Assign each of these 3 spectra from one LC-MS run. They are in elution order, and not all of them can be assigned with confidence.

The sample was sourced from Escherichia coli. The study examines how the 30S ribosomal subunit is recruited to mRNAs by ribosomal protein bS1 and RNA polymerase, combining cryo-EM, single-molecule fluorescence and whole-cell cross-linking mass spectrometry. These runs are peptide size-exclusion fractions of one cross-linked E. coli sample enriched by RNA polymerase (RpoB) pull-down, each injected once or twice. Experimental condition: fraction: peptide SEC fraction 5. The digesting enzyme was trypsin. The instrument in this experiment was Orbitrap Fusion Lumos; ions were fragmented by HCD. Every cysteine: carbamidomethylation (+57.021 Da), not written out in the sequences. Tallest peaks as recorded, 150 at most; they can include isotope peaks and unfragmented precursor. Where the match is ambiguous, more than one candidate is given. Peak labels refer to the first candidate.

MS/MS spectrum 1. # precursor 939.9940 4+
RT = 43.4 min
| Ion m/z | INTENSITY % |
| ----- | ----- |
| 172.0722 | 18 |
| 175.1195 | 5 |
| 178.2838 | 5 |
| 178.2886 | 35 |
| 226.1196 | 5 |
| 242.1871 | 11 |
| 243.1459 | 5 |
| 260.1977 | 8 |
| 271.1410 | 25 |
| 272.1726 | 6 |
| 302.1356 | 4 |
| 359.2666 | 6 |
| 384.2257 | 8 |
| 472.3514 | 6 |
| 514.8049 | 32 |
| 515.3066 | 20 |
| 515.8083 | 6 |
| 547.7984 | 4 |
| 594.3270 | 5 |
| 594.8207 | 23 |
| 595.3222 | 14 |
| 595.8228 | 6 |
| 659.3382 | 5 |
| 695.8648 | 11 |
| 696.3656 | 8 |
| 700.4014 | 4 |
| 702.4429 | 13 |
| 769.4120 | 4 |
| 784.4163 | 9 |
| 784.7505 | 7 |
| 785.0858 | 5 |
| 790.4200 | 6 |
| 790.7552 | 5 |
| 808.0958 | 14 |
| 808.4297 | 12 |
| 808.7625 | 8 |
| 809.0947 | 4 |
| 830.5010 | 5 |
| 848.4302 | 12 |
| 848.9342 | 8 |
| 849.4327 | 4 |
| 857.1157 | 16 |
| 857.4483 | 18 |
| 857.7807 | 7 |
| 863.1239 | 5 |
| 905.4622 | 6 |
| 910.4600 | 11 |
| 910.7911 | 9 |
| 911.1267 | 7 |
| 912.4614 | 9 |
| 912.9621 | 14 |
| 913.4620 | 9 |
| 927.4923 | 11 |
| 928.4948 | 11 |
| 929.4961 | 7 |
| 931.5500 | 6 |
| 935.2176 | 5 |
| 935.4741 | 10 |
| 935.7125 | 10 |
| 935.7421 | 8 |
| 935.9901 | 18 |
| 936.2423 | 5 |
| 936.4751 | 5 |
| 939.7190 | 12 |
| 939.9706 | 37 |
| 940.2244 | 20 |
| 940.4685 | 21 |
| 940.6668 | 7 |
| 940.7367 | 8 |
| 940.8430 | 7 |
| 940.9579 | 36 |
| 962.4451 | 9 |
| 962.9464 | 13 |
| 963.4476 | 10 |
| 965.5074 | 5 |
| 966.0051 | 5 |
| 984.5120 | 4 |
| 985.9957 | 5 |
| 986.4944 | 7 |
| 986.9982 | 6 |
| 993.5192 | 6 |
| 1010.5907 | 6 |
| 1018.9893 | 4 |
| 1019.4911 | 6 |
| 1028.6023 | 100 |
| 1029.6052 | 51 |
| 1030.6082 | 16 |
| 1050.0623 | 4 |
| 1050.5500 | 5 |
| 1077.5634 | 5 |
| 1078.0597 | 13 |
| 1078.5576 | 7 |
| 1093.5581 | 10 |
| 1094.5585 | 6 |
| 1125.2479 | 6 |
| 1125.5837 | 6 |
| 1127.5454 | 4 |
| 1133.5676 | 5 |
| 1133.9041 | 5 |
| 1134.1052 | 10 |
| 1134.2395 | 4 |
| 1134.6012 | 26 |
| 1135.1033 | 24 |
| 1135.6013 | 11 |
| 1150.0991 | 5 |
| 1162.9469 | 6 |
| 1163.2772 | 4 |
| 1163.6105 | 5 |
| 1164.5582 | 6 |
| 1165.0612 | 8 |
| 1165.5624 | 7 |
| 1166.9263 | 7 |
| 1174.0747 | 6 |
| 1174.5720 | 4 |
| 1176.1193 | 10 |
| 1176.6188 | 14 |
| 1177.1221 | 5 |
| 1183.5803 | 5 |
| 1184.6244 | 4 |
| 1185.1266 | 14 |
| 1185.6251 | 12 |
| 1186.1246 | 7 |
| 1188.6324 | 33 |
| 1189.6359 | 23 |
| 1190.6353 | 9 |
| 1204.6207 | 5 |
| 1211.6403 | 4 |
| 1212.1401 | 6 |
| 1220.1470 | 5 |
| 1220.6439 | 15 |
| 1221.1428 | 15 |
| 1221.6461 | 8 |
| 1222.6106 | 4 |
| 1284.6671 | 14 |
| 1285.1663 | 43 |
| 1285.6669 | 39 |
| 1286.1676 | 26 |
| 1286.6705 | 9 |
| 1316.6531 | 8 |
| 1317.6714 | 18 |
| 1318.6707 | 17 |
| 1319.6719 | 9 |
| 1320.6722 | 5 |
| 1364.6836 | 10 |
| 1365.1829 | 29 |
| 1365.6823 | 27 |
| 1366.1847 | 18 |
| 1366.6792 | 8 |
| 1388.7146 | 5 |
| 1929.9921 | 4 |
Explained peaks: 260.1977 is y2 +LK | 359.2666 is y3 +V | 472.3514 is y4 +I | 702.4429 is y6 +TE | 830.5010 is y7 +Q | 931.5500 is y8 +T | 1028.6023 is y9 +P | 514.8049 is y9++ | 1188.6324 is y10 +C | 594.8207 is y10++ | 1317.6714 is y11 +E | 659.3382 is y11++ | 1388.7146 is y12 +A | 1125.2479 is y31+++ | 1162.9469 is y32+++ +I | 172.0722 is b2 +GN | 271.1410 is b3 +V | 384.2257 is b4 +I | 1929.9921 is b18 | 965.5074 is b18++ | 1078.0597 is b21++ +PAG | 1134.6012 is b22++ +I | 1185.1266 is b23++ +T | 790.4200 is b23+++ | 1220.6439 is b24++ +A | 1285.1663 is b25++ +E | 857.1157 is b25+++ | 1365.1829 is b26++ +C | 910.4600 is b26+++ | 1133.5676 is b32+++ | 242.1871 is y2-H2O | 1010.5907 is y9-H2O | 594.3270 is b6-NH3 | 1176.1193 is b23-H2O++ | 1211.6403 is b24-H2O++ | 243.1459 is a3 | 935.7421 is precursor-NH3++++ | 226.1196 is PAG internal | 302.1356 is TAE internal | 515.3066 is y9++ isotope | 515.8083 is y9++ 2nd isotope | 595.3222 is y10++ isotope | 595.8228 is y10++ 2nd isotope | 790.7552 is b23+++ isotope | 857.4483 is b25+++ isotope | 857.7807 is b25+++ 2nd isotope | 910.7911 is b26+++ isotope | 911.1267 is b26+++ 2nd isotope | 935.9901 is precursor-NH3++++ isotope | 936.2423 is precursor-NH3++++ 2nd isotope | 966.0051 is b18++ isotope | 1029.6052 is y9 isotope | 1030.6082 is y9 2nd isotope | 1078.5576 is b21++ isotope | 1125.5837 is y31+++ isotope | 1133.9041 is b32+++ isotope | 1134.2395 is b32+++ 2nd isotope | 1135.1033 is b22++ isotope | 1135.6013 is b22++ 2nd isotope | 1163.2772 is y32+++ isotope | 1163.6105 is y32+++ 2nd isotope | 1176.6188 is b23-H2O++ isotope | 1177.1221 is b23-H2O++ 2nd isotope | 1185.6251 is b23++ isotope | 1186.1246 is b23++ 2nd isotope | 1189.6359 is y10 isotope | 1190.6353 is y10 2nd isotope | 1212.1401 is b24-H2O++ isotope | 1221.1428 is b24++ isotope | 1221.6461 is b24++ 2nd isotope | 1285.6669 is b25++ isotope | 1286.1676 is b25++ 2nd isotope | 1286.6705 is b25++ 3rd isotope | 1318.6707 is y11 isotope | 1319.6719 is y11 2nd isotope | 1320.6722 is y11 3rd isotope | 1365.6823 is b26++ isotope | 1366.1847 is b26++ 2nd isotope | 1366.6792 is b26++ 3rd isotope
Sequences that fit: {"GNVINLSLGFSHPVDHQ(deam)LPAGITAECPTQTEIVLK": "40%", "GNVINLSLGFSHPVDHQLPAGITAECPTQTEIVLK selected as M+1": "40%", "GNVIN(deam)LSLGFSHPVDHQLPAGITAECPTQTEIVLK": "5%"}
Protein match: Large ribosomal subunit protein uL6 (rplF, P0AG57) | Taxon: Escherichia coli | Observed mass: 3755.947 Da

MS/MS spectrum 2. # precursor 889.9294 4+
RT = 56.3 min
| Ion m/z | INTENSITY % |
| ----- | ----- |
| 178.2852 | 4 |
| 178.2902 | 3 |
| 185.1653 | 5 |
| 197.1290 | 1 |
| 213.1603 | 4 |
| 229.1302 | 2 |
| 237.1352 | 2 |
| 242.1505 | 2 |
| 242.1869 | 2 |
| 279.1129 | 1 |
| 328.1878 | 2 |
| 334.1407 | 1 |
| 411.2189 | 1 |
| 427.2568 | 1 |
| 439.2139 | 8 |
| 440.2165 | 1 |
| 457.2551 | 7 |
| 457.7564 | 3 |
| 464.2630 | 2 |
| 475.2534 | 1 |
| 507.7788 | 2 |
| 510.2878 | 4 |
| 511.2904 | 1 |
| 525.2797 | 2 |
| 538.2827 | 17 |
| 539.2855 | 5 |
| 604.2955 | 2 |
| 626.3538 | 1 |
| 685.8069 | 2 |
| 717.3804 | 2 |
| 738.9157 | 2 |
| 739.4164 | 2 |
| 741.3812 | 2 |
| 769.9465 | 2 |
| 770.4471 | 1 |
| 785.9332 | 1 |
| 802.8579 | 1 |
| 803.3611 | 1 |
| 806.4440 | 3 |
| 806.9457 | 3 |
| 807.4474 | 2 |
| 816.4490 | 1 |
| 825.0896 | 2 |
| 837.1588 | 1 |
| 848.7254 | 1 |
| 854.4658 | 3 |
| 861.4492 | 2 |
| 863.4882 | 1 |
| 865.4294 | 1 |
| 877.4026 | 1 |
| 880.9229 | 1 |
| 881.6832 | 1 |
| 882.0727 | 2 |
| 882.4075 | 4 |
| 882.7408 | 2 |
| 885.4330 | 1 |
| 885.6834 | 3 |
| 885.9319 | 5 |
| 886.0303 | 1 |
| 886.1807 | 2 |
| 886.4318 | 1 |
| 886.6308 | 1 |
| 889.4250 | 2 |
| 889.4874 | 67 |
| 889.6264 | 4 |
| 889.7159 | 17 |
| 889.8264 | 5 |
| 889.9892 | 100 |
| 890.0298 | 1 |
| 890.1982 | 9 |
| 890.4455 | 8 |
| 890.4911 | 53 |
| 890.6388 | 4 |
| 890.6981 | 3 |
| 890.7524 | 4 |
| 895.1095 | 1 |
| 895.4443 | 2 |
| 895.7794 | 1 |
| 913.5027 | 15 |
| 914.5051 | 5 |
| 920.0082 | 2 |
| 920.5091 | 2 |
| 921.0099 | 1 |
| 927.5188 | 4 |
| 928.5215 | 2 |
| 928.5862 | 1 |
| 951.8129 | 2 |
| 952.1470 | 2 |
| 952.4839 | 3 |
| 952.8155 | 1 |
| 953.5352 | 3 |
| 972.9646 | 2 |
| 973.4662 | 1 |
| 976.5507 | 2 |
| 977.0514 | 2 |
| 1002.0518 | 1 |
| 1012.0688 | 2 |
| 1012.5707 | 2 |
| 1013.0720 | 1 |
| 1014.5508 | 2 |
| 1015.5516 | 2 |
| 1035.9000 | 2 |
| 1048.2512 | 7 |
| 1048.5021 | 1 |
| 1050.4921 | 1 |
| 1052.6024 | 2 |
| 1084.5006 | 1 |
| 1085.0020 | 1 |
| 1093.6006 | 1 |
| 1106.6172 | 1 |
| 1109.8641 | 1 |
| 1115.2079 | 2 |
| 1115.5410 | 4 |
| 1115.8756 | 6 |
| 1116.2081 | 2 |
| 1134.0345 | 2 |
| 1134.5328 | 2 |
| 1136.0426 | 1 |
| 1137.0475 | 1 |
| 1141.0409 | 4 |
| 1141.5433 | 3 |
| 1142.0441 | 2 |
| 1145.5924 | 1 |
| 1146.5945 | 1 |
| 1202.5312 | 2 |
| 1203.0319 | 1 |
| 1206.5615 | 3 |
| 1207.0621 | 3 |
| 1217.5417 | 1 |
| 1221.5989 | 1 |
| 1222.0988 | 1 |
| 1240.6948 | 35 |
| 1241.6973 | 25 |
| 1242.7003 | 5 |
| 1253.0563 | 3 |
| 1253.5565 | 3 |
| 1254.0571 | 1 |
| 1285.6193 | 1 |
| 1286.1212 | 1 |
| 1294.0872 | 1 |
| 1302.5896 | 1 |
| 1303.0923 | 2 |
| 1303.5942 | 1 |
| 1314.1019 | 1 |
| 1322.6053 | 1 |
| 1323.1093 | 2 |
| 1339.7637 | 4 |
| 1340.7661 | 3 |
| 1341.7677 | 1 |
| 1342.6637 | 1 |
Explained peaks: nothing assigned
Sequences that fit: unassigned
Observed mass: 3555.688 Da

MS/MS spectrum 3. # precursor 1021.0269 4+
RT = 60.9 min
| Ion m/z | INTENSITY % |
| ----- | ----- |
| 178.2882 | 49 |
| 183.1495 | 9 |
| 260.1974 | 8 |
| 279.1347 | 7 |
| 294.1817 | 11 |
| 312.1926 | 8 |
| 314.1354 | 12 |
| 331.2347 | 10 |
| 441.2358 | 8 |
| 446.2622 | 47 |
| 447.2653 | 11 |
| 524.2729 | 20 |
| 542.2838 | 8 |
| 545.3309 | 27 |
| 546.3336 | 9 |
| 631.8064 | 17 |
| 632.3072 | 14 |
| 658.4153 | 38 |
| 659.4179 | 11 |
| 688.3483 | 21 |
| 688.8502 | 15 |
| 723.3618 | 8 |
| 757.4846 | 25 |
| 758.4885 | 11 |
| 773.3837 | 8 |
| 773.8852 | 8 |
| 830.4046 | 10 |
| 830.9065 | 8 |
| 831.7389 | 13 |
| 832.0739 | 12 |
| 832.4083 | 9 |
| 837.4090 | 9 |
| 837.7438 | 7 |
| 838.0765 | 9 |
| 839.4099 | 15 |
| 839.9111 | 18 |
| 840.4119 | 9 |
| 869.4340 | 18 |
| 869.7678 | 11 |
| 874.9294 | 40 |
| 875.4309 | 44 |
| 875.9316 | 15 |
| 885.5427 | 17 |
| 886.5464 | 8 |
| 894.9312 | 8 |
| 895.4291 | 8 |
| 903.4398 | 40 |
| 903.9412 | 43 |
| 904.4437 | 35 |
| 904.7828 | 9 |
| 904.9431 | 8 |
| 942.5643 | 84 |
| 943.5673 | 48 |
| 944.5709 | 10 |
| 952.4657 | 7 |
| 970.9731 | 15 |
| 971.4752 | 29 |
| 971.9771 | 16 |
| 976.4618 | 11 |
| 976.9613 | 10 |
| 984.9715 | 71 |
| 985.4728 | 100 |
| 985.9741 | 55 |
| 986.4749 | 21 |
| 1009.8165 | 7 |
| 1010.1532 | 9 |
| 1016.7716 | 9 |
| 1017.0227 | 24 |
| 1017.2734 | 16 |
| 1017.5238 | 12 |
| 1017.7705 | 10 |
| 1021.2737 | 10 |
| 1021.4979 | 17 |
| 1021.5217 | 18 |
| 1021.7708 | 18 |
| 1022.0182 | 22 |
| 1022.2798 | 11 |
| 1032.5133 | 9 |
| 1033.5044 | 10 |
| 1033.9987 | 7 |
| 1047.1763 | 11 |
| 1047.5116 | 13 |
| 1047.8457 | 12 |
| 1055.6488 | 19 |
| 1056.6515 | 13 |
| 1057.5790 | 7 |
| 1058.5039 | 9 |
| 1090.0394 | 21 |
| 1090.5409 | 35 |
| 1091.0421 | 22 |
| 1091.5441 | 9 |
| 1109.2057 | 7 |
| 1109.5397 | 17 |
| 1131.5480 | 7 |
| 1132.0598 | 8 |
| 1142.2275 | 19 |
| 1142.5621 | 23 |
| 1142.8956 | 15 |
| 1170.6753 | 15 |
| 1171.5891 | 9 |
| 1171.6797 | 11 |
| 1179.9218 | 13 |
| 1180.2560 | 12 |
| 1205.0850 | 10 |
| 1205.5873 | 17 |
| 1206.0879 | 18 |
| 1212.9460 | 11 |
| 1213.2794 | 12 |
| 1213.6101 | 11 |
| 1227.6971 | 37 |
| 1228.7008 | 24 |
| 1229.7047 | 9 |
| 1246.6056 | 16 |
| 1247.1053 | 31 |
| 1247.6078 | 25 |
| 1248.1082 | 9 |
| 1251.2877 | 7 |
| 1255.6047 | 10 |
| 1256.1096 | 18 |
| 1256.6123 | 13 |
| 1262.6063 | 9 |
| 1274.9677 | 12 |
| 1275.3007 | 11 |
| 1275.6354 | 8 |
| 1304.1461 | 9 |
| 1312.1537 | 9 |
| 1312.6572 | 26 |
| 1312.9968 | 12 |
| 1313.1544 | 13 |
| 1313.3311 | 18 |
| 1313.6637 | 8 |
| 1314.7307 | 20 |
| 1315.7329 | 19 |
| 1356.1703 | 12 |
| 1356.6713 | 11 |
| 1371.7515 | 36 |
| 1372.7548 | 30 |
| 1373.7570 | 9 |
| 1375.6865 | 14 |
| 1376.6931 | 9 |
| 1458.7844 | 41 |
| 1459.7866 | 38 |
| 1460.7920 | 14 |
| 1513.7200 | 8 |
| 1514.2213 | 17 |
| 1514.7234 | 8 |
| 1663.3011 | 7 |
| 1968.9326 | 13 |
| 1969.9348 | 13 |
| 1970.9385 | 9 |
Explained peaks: 260.1974 is y2 +IK | 331.2347 is y3 +A | 446.2622 is y4 +D | 545.3309 is y5 +V | 658.4153 is y6 +L | 757.4846 is y7 +V | 885.5427 is y8 +Q | 942.5643 is y9 +G | 1055.6488 is y10 +L | 1170.6753 is y11 +D | 1227.6971 is y12 +G | 1314.7307 is y13 +S | 1371.7515 is y14 +G | 1458.7844 is y15 +S | 1032.5133 is b9 | 1262.6063 is b11 +TE | 631.8064 is b11++ | 1375.6865 is b12 +L | 688.3483 is b12++ | 839.4099 is b15++ +STN | 874.9294 is b16++ +A | 903.4398 is b17++ +G | 1968.9326 is b18 +Y | 984.9715 is b18++ | 1033.5044 is b19++ +P | 1090.0394 is b20++ +I | 1205.0850 is b22++ +TE | 1255.6047 is b23++ +T | 837.4090 is b23+++ | 1312.1537 is b24++ +L | 1513.7200 is b29++ | 1047.1763 is b30+++ +L | 773.3837 is b14-H2O++ | 830.4046 is b15-H2O++ | 894.9312 is b17-NH3++ | 976.4618 is b18-NH3++ | 1246.6056 is b23-H2O++ | 1247.1053 is b23-NH3++ | 1016.7716 is precursor-NH3++++ | 294.1817 is PIT-H2O internal | 312.1926 is PIT internal | 441.2358 is PITE internal | 542.2838 is PITET internal | 447.2653 is y4 isotope | 546.3336 is y5 isotope | 632.3072 is b11++ isotope | 659.4179 is y6 isotope | 688.8502 is b12++ isotope | 758.4885 is y7 isotope | 773.8852 is b14-H2O++ isotope | 830.9065 is b15-H2O++ isotope | 837.7438 is b23+++ isotope | 838.0765 is b23+++ 2nd isotope | 839.9111 is b15++ isotope | 840.4119 is b15++ 2nd isotope | 875.4309 is b16++ isotope | 875.9316 is b16++ 2nd isotope | 886.5464 is y8 isotope | 895.4291 is b17-NH3++ isotope | 903.9412 is b17++ isotope | 904.4437 is b17++ 2nd isotope | 904.9431 is b17++ 3rd isotope | 943.5673 is y9 isotope | 944.5709 is y9 2nd isotope | 976.9613 is b18-NH3++ isotope | 985.4728 is b18++ isotope | 985.9741 is b18++ 2nd isotope | 986.4749 is b18++ 3rd isotope | 1017.0227 is precursor-NH3++++ isotope | 1017.2734 is precursor-NH3++++ 2nd isotope | 1017.5238 is precursor-NH3++++ 3rd isotope | 1033.9987 is b19++ isotope | 1047.5116 is b30+++ isotope | 1047.8457 is b30+++ 2nd isotope | 1056.6515 is y10 isotope | 1090.5409 is b20++ isotope | 1091.0421 is b20++ 2nd isotope | 1091.5441 is b20++ 3rd isotope | 1171.6797 is y11 isotope | 1205.5873 is b22++ isotope | 1206.0879 is b22++ 2nd isotope | 1228.7008 is y12 isotope | 1229.7047 is y12 2nd isotope | 1247.6078 is b23-NH3++ isotope | 1248.1082 is b23-NH3++ 2nd isotope | 1256.1096 is b23++ isotope | 1256.6123 is b23++ 2nd isotope | 1312.6572 is b24++ isotope | 1313.1544 is b24++ 2nd isotope | 1313.6637 is b24++ 3rd isotope | 1315.7329 is y13 isotope | 1372.7548 is y14 isotope | 1373.7570 is y14 2nd isotope | 1376.6931 is b12 isotope | 1459.7866 is y15 isotope | 1460.7920 is y15 2nd isotope | 1514.2213 is b29++ isotope | 1514.7234 is b29++ 2nd isotope | 1969.9348 is b18 isotope | 1970.9385 is b18 2nd isotope
Sequences that fit: {"ISE(me)ETHHALTELSTNAGYPITETLSGSGDLGQVLVDAIK": "40%", "ISEE(me)THHALTELSTNAGYPITETLSGSGDLGQVLVDAIK": "40%"}
These differ only in where the modification sits.
Protein match: Universal stress protein A (uspA, P0AED2) | Taxon: Escherichia coli | Observed mass: 4080.078 Da